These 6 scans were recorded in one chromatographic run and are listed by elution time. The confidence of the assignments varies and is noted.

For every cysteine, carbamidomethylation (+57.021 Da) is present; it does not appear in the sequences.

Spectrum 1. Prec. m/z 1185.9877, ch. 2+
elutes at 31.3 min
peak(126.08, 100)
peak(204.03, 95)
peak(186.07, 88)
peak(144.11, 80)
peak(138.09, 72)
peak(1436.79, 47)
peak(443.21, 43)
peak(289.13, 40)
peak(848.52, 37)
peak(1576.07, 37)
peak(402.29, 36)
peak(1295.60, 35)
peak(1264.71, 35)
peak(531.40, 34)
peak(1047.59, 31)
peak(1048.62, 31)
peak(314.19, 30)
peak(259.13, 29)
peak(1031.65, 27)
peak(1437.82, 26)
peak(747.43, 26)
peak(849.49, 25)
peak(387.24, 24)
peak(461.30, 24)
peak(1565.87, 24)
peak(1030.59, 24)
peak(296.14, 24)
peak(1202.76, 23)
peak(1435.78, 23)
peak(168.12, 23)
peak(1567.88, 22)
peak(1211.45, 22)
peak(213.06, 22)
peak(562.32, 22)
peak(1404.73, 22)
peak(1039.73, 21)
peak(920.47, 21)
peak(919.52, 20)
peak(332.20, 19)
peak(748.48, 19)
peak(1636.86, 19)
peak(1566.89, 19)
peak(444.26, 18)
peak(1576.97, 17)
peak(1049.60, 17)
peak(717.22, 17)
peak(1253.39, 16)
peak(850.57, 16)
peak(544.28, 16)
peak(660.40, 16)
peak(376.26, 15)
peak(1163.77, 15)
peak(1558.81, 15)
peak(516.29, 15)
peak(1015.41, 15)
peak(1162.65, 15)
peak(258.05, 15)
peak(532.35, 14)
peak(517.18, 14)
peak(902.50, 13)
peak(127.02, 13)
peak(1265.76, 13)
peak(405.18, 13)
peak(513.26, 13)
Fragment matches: {"b2-H2O": 259.13, "y3": 289.13, "b3-H2O": 387.24, "y4": 402.29, "b3": 405.18, "y5-H2O": 513.26, "b4-H2O": 516.29, "y5": 531.40, "y5 iso1": 532.35, "y6": 660.40, "b6-H2O": 717.22, "y7": 747.43, "y8": 848.52, "y8 iso1": 849.49, "y9-NH3": 902.50, "y9": 919.52, "y10-NH3": 1030.59, "y10": 1047.59, "y11": 1162.65, "y14": 1435.78}
Candidate sequences:
1) EM[+15.9949]QENSAEGDTDQATSEELGGR picked at isotope +1, 0.95
Organism: Toxoplasma gondii

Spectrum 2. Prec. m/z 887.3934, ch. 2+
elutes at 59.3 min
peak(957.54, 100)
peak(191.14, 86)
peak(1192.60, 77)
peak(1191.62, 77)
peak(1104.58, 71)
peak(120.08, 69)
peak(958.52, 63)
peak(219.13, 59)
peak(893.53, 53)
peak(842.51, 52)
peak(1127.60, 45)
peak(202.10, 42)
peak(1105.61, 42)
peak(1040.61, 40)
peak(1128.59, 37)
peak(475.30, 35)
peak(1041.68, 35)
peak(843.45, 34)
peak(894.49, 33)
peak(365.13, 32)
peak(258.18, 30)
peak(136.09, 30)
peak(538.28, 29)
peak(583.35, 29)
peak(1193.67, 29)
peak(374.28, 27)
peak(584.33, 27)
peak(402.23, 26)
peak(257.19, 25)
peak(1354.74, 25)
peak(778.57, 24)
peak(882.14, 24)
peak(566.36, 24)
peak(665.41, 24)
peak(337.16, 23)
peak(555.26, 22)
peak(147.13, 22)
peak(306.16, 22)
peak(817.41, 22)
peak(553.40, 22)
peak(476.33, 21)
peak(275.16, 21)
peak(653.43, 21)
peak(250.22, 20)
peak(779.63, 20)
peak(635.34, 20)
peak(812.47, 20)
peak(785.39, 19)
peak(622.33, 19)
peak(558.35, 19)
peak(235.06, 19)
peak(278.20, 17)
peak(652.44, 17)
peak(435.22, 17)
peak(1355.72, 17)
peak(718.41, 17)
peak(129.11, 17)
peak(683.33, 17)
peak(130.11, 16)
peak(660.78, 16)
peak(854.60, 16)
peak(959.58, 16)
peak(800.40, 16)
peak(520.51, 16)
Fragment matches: {"Imm-F": 120.08, "Imm-Y": 136.09, "y1": 147.13, "a2": 191.14, "b2": 219.13, "y2-H2O": 257.19, "y2-NH3": 258.18, "y2": 275.16, "a3": 278.20, "b3": 306.16, "y3": 374.28, "b4-H2O": 402.23, "y4": 475.30, "a5": 555.26, "b5-NH3": 566.36, "b5": 583.35, "y5": 622.33, "b6-H2O": 652.44, "b6-NH3": 653.43, "y13 2+": 778.57, "y6": 785.39, "b7-NH3": 800.40, "b7": 817.41, "y7": 842.51, "y7 iso1": 843.45, "y8": 957.54, "y8 iso1": 958.52, "y9": 1104.58, "y9 iso1": 1105.61, "y10": 1191.62, "y11": 1354.74, "y11 iso1": 1355.72}
Candidate sequences:
1) AFSNYSFN[+0.9840]GYM[+15.9949]TVQK, 0.98
Error: +0.4 ppm | Organism: Toxoplasma gondii

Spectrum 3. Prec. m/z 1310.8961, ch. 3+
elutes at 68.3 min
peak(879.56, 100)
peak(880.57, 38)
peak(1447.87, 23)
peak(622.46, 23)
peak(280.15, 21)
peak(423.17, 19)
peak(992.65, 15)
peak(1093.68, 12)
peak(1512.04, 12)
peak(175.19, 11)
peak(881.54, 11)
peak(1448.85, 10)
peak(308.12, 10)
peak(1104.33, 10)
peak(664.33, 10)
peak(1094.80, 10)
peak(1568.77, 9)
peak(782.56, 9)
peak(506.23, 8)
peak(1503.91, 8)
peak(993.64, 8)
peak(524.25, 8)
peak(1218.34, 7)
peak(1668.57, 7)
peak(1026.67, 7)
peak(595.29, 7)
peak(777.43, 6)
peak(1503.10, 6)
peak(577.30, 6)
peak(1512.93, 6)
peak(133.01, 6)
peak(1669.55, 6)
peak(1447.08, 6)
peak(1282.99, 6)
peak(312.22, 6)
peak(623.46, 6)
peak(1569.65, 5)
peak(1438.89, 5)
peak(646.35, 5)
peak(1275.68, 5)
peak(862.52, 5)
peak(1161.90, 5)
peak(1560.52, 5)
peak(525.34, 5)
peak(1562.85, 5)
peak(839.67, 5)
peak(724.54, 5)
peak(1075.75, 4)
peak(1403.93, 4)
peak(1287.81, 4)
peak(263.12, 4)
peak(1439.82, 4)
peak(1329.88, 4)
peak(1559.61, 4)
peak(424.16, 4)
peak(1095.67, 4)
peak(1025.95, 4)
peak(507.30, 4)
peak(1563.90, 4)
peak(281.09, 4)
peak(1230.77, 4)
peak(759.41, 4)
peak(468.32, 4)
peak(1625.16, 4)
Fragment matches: {"y1": 175.19, "a2": 280.15, "b2": 308.12, "y2": 312.22, "b3": 423.17, "b3 iso1": 424.16, "y4": 468.32, "b4-H2O": 506.23, "b4": 524.25, "b5-H2O": 577.30, "b5": 595.29, "y6": 622.46, "y6 iso1": 623.46, "b6-H2O": 664.33, "y13 2+": 724.54, "b7-H2O": 777.43, "y7": 782.56, "y15 2+": 839.67, "y8-NH3": 862.52, "y8": 879.56, "y8 iso1": 880.57, "y9": 992.65, "y9 iso1": 993.64, "y18 2+": 1025.95, "y10": 1093.68, "y10 iso1": 1094.80, "y20 2+": 1104.33, "y21 2+": 1161.90, "y11": 1230.77, "y12": 1287.81, "y26-H2O 2+": 1438.89, "y13 or y26 2+": 1447.87, "y27 2+": 1512.04, "y14": 1562.85, "y14 iso1": 1563.90, "y28 2+": 1568.77}
Candidate sequences:
1) CFDTASLLESNQENN[+0.9840]GVNCVDDCGHTIPCPGGVHR, 0.55
2) CFDTASLLESNQENNGVNCVDDCGHTIPCPGGVHR picked at isotope +1, 0.25
3) CFDTASLLESNQENNGVN[+0.9840]CVDDCGHTIPCPGGVHR, 0.05
4) something else, 0.15
Organism: Toxoplasma gondii

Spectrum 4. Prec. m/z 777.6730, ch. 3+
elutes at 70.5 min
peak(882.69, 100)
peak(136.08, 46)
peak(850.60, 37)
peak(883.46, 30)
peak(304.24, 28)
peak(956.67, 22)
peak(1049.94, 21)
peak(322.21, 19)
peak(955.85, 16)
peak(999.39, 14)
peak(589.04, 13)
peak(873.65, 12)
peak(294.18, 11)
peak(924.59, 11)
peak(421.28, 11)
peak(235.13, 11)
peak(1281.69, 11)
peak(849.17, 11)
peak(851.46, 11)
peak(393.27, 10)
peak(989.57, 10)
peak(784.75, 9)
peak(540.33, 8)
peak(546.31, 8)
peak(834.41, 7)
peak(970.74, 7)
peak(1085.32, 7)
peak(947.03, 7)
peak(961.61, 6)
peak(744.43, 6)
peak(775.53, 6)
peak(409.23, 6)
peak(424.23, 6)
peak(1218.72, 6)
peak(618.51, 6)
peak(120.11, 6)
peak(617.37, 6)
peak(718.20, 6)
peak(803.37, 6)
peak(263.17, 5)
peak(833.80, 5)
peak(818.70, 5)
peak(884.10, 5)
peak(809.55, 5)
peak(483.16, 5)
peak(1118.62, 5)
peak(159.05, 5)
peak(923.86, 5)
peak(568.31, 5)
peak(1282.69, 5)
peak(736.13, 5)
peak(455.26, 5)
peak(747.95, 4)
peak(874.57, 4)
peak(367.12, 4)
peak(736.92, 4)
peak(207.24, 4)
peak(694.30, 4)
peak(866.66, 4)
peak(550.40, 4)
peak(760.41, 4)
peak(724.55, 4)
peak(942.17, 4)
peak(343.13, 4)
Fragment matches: {"Imm-F": 120.11, "Imm-Y": 136.08, "y2": 294.18, "b3-H2O": 304.24, "b3": 322.21, "a4": 393.27, "y3": 409.23, "b4": 421.28, "a5": 540.33, "y4": 546.31, "b5": 568.31, "y15 3+": 589.04, "y5": 617.37, "y12 2+": 747.95, "y6": 803.37, "b15-H2O 2+": 849.17, "y15-H2O 2+": 873.65, "y15 2+": 882.69, "y16-H2O 2+": 947.03, "y16 2+": 955.85, "y8": 989.57, "y9": 1118.62, "y10": 1281.69, "y10 iso1": 1282.69}
Candidate sequences:
1) GTYVFPN[+0.9840]GNVYEGEWAHDM[+15.9949]K, 0.80
2) GTYVFPNGN[+0.9840]VYEGEWAHDM[+15.9949]K, 0.15
Organism: Toxoplasma gondii

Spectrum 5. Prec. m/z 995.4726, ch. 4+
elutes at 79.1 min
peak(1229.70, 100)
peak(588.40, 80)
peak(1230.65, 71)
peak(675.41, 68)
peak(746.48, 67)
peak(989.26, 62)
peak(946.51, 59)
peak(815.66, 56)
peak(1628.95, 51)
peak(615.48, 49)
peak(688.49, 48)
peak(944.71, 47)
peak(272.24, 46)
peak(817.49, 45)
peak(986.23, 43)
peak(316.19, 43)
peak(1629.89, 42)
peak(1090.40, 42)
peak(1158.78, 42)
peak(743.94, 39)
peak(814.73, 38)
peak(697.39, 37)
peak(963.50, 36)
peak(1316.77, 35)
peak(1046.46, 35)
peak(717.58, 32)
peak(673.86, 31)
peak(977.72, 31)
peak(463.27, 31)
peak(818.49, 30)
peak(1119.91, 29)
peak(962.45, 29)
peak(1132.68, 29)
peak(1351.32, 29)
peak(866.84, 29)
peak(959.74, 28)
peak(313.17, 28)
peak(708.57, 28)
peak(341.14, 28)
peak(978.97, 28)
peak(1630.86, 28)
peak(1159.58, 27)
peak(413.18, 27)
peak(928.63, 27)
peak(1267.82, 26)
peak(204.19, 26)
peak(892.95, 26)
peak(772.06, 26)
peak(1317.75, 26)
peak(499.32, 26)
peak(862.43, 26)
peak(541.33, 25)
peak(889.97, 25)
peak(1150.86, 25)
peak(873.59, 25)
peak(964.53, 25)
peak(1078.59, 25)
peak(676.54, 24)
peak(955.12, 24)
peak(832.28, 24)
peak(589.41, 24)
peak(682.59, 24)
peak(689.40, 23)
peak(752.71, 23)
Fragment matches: {"b6": 499.32, "y5": 588.40, "y5 iso1": 589.41, "y11 2+": 615.48, "y6": 675.41, "y6 iso1": 676.54, "b15 2+": 717.58, "y7": 746.48, "y8": 817.49, "y8 iso1": 818.49, "b18 2+": 832.28, "y9-H2O": 928.63, "b21 2+": 944.71, "y9": 946.51, "y10": 1132.68, "y22 2+": 1158.78, "y11": 1229.70, "y11 iso1": 1230.65, "b27 2+": 1267.82, "y12": 1316.77, "y12 iso1": 1317.75, "y15": 1628.95, "y15 iso1": 1629.89}
Candidate sequences:
1) ASPAATPQAHVSDEAAASPGAPFAFPSQSPWEAASPTNTR picked at isotope +1, 0.85
2) something else, 0.15
Organism: Toxoplasma gondii

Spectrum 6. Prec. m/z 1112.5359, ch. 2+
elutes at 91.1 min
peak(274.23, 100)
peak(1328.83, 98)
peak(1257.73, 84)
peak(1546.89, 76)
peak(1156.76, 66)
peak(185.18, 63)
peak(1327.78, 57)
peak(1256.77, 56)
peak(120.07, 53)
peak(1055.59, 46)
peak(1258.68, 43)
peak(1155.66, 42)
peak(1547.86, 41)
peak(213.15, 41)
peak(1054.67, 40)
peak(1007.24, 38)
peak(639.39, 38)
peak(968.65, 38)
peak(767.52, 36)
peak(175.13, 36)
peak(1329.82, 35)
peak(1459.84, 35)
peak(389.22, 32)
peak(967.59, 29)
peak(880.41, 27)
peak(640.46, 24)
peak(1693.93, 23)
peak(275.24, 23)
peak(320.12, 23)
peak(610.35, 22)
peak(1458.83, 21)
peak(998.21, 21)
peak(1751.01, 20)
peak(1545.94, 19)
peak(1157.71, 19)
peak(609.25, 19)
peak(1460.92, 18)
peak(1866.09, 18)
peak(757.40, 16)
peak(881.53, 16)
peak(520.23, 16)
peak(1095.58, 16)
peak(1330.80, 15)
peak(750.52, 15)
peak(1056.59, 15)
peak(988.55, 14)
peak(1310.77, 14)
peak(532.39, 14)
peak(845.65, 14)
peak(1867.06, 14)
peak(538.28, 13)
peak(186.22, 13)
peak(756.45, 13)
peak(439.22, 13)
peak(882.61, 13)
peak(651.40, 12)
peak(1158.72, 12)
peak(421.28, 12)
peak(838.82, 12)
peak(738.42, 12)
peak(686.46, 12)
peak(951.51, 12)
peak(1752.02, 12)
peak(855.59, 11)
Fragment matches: {"Imm-F": 120.07, "y1": 175.13, "a2": 185.18, "b2": 213.15, "y2": 274.23, "y3": 389.22, "b5": 532.39, "y5": 639.39, "a6": 651.40, "a7": 738.42, "y6-NH3": 750.52, "y6": 767.52, "y7 or b8-NH3": 880.41, "b9-NH3": 951.51, "y8": 967.59, "b9": 968.65, "y9": 1054.67, "y10": 1155.66, "y11": 1256.77, "b12": 1257.73, "b12 iso1": 1258.68, "y12-NH3": 1310.77, "y12": 1327.78, "y13": 1458.83, "y14": 1545.94}
Candidate sequences:
1) LVFN[+0.9840]GFSMATTSSLQSYDVR, 0.98
Error: +2.5 ppm | Organism: Toxoplasma gondii

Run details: The sample was sourced from Toxoplasma gondii. Cryo-EM structures of the Toxoplasma gondii conoid complexes were determined and conoid proteins identified. Proteomics of isolated conoid preparations (gel-separated, pooled sections) supported protein identification; a single run is deposited. The proteins underwent trypsin digestion. Acquisition was done on Orbitrap Eclipse. Fragment tolerance: 0.5 m/z.